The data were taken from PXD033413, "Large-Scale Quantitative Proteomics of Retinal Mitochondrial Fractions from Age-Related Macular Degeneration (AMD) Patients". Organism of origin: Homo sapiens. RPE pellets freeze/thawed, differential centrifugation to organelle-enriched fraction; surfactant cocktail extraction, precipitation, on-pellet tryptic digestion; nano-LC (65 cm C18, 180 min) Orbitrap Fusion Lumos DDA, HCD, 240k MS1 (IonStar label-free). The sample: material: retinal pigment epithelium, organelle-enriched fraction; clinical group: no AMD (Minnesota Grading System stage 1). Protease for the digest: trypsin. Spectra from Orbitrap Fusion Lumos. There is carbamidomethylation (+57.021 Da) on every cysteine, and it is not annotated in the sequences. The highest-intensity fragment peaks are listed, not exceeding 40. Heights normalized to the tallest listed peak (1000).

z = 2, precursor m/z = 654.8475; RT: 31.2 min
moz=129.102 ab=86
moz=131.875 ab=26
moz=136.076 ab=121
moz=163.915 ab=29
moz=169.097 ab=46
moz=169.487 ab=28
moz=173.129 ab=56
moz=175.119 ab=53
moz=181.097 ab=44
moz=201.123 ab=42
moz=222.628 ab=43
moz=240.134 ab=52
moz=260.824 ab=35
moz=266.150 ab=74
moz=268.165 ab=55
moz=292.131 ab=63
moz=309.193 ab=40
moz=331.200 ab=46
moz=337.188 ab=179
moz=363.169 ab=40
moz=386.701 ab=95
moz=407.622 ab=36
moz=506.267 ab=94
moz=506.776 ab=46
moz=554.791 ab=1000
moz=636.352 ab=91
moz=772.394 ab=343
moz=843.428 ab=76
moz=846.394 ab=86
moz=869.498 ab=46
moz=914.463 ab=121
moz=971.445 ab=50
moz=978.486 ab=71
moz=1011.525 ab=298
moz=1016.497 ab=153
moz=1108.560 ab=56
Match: SLPPAAPPTTSNR 99%
Formula: C56H93N17O19 | Error: -2.2 ppm | Bond coverage: 6 of 12 | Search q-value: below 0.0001 | Protein match: Prolow-density lipoprotein receptor-related protein 1 (LRP1, Q07954) | Residues: 3928-3940 | Species: Homo sapiens | Precursor neutral mass: 1307.680 Da
Peaks accounted for: internal-PA at 169.097, a2 at 173.129, y1 at 175.119, b2 at 201.123, internal-PAA at 240.134, internal-PPA at 266.150, internal-PPAA at 337.188, y7++ at 386.701, y10++ at 506.267, y11++ at 554.791, y7 at 772.394, y8 at 843.428, y9 at 914.463, y10 at 1011.525, y11 at 1108.560